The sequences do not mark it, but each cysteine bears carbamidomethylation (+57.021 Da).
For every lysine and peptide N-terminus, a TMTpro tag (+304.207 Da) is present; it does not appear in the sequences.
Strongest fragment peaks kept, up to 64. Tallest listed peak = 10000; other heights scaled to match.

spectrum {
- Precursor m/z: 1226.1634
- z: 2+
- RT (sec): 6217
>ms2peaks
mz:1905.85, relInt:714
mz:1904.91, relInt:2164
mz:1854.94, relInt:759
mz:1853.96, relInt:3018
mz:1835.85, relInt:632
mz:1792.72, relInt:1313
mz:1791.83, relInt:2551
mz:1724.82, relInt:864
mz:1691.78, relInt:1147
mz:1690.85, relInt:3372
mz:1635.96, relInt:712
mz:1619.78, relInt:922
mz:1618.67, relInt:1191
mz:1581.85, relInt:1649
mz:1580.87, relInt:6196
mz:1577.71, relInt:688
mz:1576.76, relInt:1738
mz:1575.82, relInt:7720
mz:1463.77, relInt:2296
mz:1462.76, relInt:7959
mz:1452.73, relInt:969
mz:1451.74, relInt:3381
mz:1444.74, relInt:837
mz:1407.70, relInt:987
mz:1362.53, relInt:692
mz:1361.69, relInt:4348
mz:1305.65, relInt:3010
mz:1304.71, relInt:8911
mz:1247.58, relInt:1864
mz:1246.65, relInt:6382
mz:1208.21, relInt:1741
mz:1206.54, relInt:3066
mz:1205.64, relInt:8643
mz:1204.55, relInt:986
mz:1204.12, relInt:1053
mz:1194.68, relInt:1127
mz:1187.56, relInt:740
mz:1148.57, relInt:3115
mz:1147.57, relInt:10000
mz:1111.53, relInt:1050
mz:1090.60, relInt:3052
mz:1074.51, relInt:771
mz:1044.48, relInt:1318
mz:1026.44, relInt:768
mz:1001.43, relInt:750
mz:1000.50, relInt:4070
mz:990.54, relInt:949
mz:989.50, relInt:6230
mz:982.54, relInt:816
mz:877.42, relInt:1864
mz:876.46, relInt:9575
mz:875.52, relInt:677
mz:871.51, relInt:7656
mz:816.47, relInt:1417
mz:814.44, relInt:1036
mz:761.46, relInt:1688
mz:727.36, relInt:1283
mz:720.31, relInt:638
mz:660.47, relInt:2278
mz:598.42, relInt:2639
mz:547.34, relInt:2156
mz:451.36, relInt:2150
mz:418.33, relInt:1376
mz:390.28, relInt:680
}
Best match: LELTDITDVFEGSEFK (confident, 99%)
Modifications: only the fixed ones; Mass error: +1.8 ppm; Share of listed intensity explained: 90%; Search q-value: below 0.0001; Measured neutral mass: 2450.312 Da; Order taken from the database: none
Identified fragments: 451.36 = y1+; 598.42 = y2+; 727.36 = y3+; 814.44 = y4+; 871.51 = y5+; 1000.50 = y6+; 1147.57 = y7+; 1246.65 = y8+; 1361.69 = y9+; 1462.76 = y10+; 1575.82 = y11+; 1690.85 = y12+; 1791.83 = y13+; 1904.91 = y14+; 418.33 = b1+; 547.34 = b2+; 660.47 = b3+; 761.46 = b4+; 876.46 = b5+; 989.50 = b6+; 1090.60 = b7+; 1205.64 = b8+; 1304.71 = b9+; 1451.74 = b10+; 1580.87 = b11+; 1724.82 = b13+; 1853.96 = b14+; 982.54 = y6-H2O+; 1444.74 = y10-H2O+; 1187.56 = b8-H2O+; 1835.85 = b14-H2O+; 390.28 = a1+; 877.42 = b5+ M+1; 990.54 = b6+ M+1; 1001.43 = y6+ M+1; 1148.57 = y7+ M+1; 1206.54 = b8+ M+1; 1247.58 = y8+ M+1; 1305.65 = b9+ M+1; 1362.53 = y9+ M+1; 1452.73 = b10+ M+1; 1463.77 = y10+ M+1; 1576.76 = y11+ M+1; 1581.85 = b11+ M+1; 1691.78 = y12+ M+1; 1792.72 = y13+ M+1; 1854.94 = b14+ M+1; 1905.85 = y14+ M+1

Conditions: The sample under study is from Streptomyces formicae. Recorded for this sample: material: whole-cell biomass; medium: SFM agar; time: 5 days growth. For digestion, trypsin was used. MS instrument: Orbitrap Eclipse | fragmentation: CID. Fragment tolerance: 0.5 m/z.